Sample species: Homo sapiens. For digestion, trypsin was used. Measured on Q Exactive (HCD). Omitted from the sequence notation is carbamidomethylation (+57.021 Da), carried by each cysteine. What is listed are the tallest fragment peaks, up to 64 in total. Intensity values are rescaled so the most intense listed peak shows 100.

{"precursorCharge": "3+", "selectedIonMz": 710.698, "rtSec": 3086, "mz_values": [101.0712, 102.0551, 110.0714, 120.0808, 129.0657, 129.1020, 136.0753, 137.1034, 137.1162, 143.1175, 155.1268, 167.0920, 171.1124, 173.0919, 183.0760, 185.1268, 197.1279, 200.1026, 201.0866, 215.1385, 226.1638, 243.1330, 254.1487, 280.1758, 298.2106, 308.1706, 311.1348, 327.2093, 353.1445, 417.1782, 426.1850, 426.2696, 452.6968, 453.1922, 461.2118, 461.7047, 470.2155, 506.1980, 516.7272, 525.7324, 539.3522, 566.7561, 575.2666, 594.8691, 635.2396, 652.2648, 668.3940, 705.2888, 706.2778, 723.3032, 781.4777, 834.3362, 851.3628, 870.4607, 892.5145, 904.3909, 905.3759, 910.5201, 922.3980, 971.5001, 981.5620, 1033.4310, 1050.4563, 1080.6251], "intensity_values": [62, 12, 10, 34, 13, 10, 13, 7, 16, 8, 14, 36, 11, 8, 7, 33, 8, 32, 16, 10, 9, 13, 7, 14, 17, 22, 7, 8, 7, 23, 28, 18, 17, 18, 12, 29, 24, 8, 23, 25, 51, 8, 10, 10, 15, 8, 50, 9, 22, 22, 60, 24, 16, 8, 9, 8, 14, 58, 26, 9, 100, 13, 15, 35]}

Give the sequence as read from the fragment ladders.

The precursor appears at m/z 710.698 with charge 3+; its neutral mass is 2129.072 Da.

y ladder, read from the C-terminal end, beginning with water plus a proton (19.018):
y1 185.1268: +166.1090 = R(+10.01)
y2 298.2106: +113.0838 = L/I
y3 426.2696: +128.0590 = Q
y4 539.3522: +113.0826 = L/I
y5 668.3940: +129.0418 = E
y6 781.4777: +113.0837 = L/I
y7 910.5201: +129.0424 = E
y8 981.5620: +71.0419 = A
y9 1080.6251: +99.0631 = V
Interval from the last y ion to the full peptide (MH+): 1049.45 = a stretch of undetermined residues

Reading from the N-terminal end, the b series starts at a proton (1.007):
b(n) 652.2648: +651.2575 = a stretch of undetermined residues
b(n) 723.3032: +71.0384 = A
b(n) 851.3628: +128.0596 = Q
b(n) 922.3980: +71.0352 = A
b(n) 1050.4563: +128.0583 = Q

Partial sequence: <651.2575>AQAQVAELELQLR[Label:13C(6)15N(4)]. L = Leu or Ile.

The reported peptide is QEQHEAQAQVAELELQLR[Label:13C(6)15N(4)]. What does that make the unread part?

- QEQHE: calculated 651.261, observed 651.2575
Total: 2129.074 Da calculated, 2129.072 Da from the precursor.

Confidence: 99%
Fragment assignments:
y8 981.56
a1 101.07
y6 781.48
y7 910.52
y4 539.35
y5 668.39
y9 1080.63
y1 185.13
int(AQ) 200.10
b8²⁺ 461.70
b7²⁺ 426.19
b8 922.40
b9²⁺ 525.73
b7-NH3 834.34
b9-H2O²⁺ 516.73
b7-H2O²⁺ 417.18
b6-NH3 706.28
b6 723.30
b8-NH3²⁺ 453.19
y3 426.27
y2 298.21
b8-H2O²⁺ 452.70
int(EA) 201.09
b7 851.36
b9 1050.46
b5-NH3 635.24
b8-NH3 905.38
b9-NH3 1033.43
int(EL) 243.13
imm. E 102.06
int(VA) 171.11
imm. H 110.07
int(EL-CO) 215.14
b10²⁺ 575.27
y7-H2O 892.51
b6-H2O 705.29
int(VA-CO) 143.12
int(EA-CO) 173.09
b10-NH3²⁺ 566.76
b4-NH3 506.20
b5 652.26
b8-H2O 904.39
int(EA-H2O) 183.08